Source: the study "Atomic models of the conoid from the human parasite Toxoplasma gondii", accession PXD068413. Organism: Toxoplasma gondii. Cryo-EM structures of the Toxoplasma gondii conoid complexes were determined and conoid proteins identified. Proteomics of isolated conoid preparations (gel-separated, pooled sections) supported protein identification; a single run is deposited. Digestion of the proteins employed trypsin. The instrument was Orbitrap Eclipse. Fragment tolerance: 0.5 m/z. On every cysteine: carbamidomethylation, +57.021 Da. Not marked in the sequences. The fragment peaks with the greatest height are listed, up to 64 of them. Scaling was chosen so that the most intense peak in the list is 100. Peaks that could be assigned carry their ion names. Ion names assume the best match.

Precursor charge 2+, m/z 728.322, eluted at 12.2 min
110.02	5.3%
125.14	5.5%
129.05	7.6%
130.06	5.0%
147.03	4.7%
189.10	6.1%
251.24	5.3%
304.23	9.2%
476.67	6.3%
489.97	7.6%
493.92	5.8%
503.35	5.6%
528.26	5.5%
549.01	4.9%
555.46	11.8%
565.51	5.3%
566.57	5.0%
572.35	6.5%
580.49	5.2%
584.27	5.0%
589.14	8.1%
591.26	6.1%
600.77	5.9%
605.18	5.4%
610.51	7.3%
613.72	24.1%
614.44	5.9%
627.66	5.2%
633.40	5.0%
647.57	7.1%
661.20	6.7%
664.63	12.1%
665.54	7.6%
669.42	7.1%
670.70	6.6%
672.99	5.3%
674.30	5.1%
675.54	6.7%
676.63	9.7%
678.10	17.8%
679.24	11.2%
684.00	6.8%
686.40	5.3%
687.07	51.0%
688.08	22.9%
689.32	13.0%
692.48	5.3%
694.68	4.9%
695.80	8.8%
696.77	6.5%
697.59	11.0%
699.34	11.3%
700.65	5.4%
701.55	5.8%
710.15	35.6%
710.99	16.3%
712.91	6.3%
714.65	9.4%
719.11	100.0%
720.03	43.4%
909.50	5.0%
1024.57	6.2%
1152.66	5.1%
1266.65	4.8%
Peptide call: no peptide assigned